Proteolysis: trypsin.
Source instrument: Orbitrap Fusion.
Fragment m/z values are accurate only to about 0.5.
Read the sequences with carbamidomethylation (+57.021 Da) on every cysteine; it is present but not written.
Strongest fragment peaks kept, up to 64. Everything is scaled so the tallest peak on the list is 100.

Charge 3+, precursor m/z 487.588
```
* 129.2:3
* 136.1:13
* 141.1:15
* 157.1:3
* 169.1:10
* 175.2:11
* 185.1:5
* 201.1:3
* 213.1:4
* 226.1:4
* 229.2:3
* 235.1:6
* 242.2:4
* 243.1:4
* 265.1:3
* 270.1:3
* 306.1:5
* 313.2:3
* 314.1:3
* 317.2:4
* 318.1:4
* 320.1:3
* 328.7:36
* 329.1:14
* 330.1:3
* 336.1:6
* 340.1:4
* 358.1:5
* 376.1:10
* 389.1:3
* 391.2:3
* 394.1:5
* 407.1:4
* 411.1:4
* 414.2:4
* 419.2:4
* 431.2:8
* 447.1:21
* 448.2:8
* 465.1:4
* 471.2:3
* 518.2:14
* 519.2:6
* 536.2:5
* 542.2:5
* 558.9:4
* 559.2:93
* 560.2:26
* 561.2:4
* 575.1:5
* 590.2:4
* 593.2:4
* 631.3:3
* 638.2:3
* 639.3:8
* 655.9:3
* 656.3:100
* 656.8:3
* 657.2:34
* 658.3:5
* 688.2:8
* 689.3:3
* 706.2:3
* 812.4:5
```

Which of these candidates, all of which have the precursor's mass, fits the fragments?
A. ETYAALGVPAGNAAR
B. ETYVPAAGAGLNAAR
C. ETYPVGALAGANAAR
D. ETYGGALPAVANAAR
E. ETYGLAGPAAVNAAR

Which one? A, ETYAALGVPAGNAAR.

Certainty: 99%
What each peak is: 136.1 (Y immonium), 175.2 (y1), 213.1 (b2-18), 317.2 (y3), 328.7 (y7(2+)), 376.1 (b3-18), 394.1 (b3), 414.2 (y4-17), 431.2 (y4), 447.1 (b4-18), 448.2 (b4-18 13C), 465.1 (b4), 471.2 (y5-17), 518.2 (b5-18), 519.2 (b5-18 13C), 536.2 (b5), 559.2 (y6), 560.2 (y6 13C), 631.3 (b6-18), 639.3 (y7-17), 656.3 (y7), 688.2 (b7-18), 689.3 (b7-18 13C), 706.2 (b7), 812.4 (y9)